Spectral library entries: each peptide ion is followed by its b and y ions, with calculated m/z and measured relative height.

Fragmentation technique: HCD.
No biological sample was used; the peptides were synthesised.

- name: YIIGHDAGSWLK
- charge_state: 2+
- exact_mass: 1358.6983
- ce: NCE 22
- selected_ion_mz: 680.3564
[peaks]
147.113;160 (y1+)
260.197;60 (y2+)
277.155;380 (b2+)
390.239;80 (b3+)
446.276;50 (y3+)
447.260;60 (b4+)
457.230;60 (y8++)
485.741;130 (y9++)
542.283;999 (y10++)
550.762;40 (b10++)
584.319;50 (b5+)
590.330;40 (y5+)
598.825;60 (y11++)
607.304;40 (b11++)
661.367;60 (y6+)
699.346;40 (b6+)
770.383;30 (b7+)
776.394;140 (y7+)
913.453;170 (y8+)
914.437;80 (b9+)
970.474;410 (y9+)
1083.558;370 (y10+)
1100.516;90 (b10+)
1213.600;150 (b11+)

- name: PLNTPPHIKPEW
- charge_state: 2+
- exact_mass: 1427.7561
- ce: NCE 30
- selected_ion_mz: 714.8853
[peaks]
205.097;140 (y1+)
211.144;509 (b2+)
325.187;609 (b3+)
334.140;50 (y2+)
379.203;30 (b7++)
405.219;50 (y6++)
426.235;420 (b4+)
431.193;799 (y3+)
453.745;40 (y7++)
499.793;50 (b9++)
502.272;360 (y8++)
523.287;70 (b5+)
548.319;20 (b10++)
552.795;40 (y9++)
559.287;350 (y4+)
609.817;80 (y10++)
612.840;200 (b11++)
666.359;110 (y11++)
672.372;90 (y5+)
757.399;170 (b7+)
809.430;150 (y6+)
870.483;220 (b8+)
906.483;220 (y7+)
998.578;330 (b9+)
1003.536;999 (y8+)
1104.584;150 (y9+)
1218.627;260 (y10+)
1224.674;20 (b11+)
1331.711;70 (y11+)

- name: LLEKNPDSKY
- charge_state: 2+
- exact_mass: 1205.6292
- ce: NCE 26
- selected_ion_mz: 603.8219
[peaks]
182.081;150 (y1+)
227.175;779 (b2+)
310.176;220 (y2+)
356.218;220 (b3+)
397.208;859 (y3+)
426.217;60 (y7++)
484.313;180 (b4+)
490.738;450 (y8++)
512.235;30 (y4+)
513.285;440 (b9++)
547.280;549 (y9++)
598.356;460 (b5+)
609.288;470 (y5+)
723.331;440 (y6+)
810.436;859 (b7+)
851.426;450 (y7+)
897.468;390 (b8+)
980.468;999 (y8+)
1025.563;90 (b9+)
1093.552;150 (y9+)

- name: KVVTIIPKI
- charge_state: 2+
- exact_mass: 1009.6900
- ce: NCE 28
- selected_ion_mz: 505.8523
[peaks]
132.102;50 (y1+)
228.171;150 (b2+)
260.197;110 (y2+)
327.239;110 (b3+)
357.250;999 (y3+)
428.287;40 (b4+)
440.305;30 (b8++)
470.334;120 (y4+)
541.371;150 (b5+)
583.418;30 (y5+)
654.455;420 (b6+)
684.465;110 (y6+)
751.508;30 (b7+)
783.534;270 (y7+)
879.603;20 (b8+)
882.602;120 (y8+)

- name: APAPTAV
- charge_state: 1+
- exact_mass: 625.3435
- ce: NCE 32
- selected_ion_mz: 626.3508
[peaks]
169.097;180 (b2+)
189.123;40 (y2+)
240.134;100 (b3+)
290.171;70 (y3+)
337.187;50 (b4+)
387.224;999 (y4+)
438.235;100 (b5+)
458.261;110 (y5+)
509.272;130 (b6+)
555.314;90 (y6+)

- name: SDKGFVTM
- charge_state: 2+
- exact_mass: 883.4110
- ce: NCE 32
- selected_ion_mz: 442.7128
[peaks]
150.058;999 (y1+)
203.066;50 (b2+)
251.106;549 (y2+)
331.161;90 (b3+)
368.187;40 (b7++)
388.183;90 (b4+)
535.251;320 (b5+)
634.320;280 (b6+)
682.359;40 (y6+)
735.367;60 (b7+)

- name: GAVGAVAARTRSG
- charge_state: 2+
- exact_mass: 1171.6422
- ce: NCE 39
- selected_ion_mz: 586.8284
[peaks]
129.066;363 (b2+)
228.134;908 (b3+)
285.156;726 (b4+)
319.172;182 (y3+)
356.193;818 (b5+)
359.701;91 (y7++)
409.236;272 (y8++)
420.220;363 (y4+)
444.754;182 (y9++)
455.261;182 (b6+)
473.265;454 (y10++)
505.796;454 (b11++)
522.799;726 (y11++)
526.298;182 (b7+)
549.312;182 (b12++)
558.318;999 (y12++)
647.358;91 (y6+)
718.395;363 (y7+)
753.437;91 (b9+)
817.464;272 (y8+)
888.501;182 (y9+)
945.522;636 (y10+)

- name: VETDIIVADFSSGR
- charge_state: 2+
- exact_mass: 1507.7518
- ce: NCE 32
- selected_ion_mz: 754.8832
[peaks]
175.119;40 (y1+)
229.118;390 (b2+)
319.172;40 (y3+)
330.166;220 (b3+)
406.204;50 (y4+)
445.193;260 (b4+)
553.273;370 (y5+)
558.277;200 (b5+)
668.300;260 (y6+)
671.361;50 (b6+)
739.337;599 (y7+)
838.405;949 (y8+)
951.489;999 (y9+)
1064.573;200 (y10+)
1179.600;130 (y11+)
1280.648;250 (y12+)

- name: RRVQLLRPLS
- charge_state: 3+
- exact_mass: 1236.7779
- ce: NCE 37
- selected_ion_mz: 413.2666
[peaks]
106.050;407 (y1+)
157.108;370 (b2++)
270.672;296 (b4++)
316.187;407 (y3+)
327.214;703 (b5++)
383.756;481 (b6++)
412.278;407 (b3+)
461.806;111 (b7++)
472.288;518 (y4+)
585.372;999 (y5+)
698.456;481 (y6+)
766.505;148 (b6+)
826.515;185 (y7+)
925.583;222 (y8+)

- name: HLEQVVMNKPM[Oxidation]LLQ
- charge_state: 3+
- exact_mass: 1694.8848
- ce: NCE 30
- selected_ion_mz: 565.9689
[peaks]
147.076;999 (y1+)
251.150;340 (b2+)
254.629;60 (b4++)
260.160;160 (y2+)
304.164;90 (b5++)
353.698;60 (b6++)
380.193;90 (b3+)
495.759;10 (y8++)
508.251;599 (b4+)
540.287;10 (b9++)
588.813;10 (b10++)
607.320;999 (b5+)
617.333;180 (y5+)
662.331;130 (b11++)
706.388;440 (b6+)
718.873;170 (b12++)
745.428;50 (y6+)
775.415;50 (b13++)
837.429;100 (b7+)
859.471;130 (y7+)
951.472;70 (b8+)
990.511;190 (y8+)
1079.567;30 (b9+)
1089.579;30 (y9+)

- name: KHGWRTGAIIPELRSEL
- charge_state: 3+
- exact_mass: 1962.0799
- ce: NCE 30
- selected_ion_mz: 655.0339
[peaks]
132.102;60 (y1+)
266.161;90 (b2+)
323.183;10 (b3+)
422.232;549 (y7++)
447.738;90 (b8++)
478.774;40 (y8++)
504.278;390 (y4+)
560.822;420 (b10++)
609.349;20 (b11++)
617.362;230 (y5+)
673.870;20 (b12++)
746.404;80 (y6+)
820.960;50 (y14++)
843.457;999 (y7+)
849.470;719 (y15++)
894.469;30 (b8+)
918.000;410 (y16++)
956.541;70 (y8+)
1007.553;110 (b9+)
1120.637;70 (b10+)